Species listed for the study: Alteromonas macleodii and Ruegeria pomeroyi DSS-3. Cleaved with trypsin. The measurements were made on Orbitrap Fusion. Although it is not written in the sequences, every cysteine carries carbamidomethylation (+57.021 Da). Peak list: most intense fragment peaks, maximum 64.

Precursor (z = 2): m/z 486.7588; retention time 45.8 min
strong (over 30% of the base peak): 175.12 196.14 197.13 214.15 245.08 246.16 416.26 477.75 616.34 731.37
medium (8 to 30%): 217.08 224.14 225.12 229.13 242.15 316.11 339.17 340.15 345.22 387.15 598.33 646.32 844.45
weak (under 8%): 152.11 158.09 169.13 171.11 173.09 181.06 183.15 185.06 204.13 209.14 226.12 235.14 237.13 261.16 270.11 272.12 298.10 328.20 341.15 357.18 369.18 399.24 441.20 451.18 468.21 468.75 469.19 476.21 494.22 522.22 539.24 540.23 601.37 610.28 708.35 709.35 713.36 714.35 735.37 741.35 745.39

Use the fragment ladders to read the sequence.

At charge 2+, a precursor m/z of 486.7588 gives a neutral mass of 971.503 Da.

Starting from water plus a proton (19.018), the y series reads from the C-terminus:
y1 175.12: +156.10 = R
y2 246.16: +71.04 = A
y3 345.22: +99.06 = V
y4 416.26: +71.04 = A
y6 616.34: +200.08 = perhaps A + E (order unknown)
y7 731.37: +115.03 = D
y8 844.45: +113.08 = L/I
Remainder from the last y ion to MH+: 128.06 = Q

With a proton (1.007) as the starting point, the b ladder from the N-terminus reads:
b2 242.15: +241.14 = perhaps L/I + Q (order unknown)
b3 357.18: +115.03 = D

Reading, N- to C-terminus: QLD[200.08 Da]AVAR (unresolved stretches are given as masses). Leu and Ile weigh the same, so both are written L.

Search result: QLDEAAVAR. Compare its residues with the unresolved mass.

EA weighs 200.080, for the gap of 200.08.
Its calculated mass is 971.504 Da, and the precursor gives 971.503.

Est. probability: 0.99
Fragment assignments: 158.09 [y1-17], 171.11 [int(AV)], 175.12 [y1], 214.15 [a2], 217.08 [int(DE-28)], 224.14 [b2-18], 225.12 [b2-17], 229.13 [y2-17], 242.15 [b2], 245.08 [int(DE)], 246.16 [y2], 272.12 [int(EAA)], 298.10 [int(DEA-18)], 316.11 [int(DEA)], 328.20 [y3-17], 339.17 [b3-18], 340.15 [b3-17], 345.22 [y3], 357.18 [b3], 387.15 [int(DEAA)], 399.24 [y4-17], 416.26 [y4], 468.21 [b4-18], 469.19 [b4-17], 477.75 [parent-18(2+)], 539.24 [b5-18], 540.23 [b5-17], 598.33 [y6-18], 610.28 [b6-18], 616.34 [y6], 709.35 [b7-18], 713.36 [y7-18], 731.37 [y7], 844.45 [y8]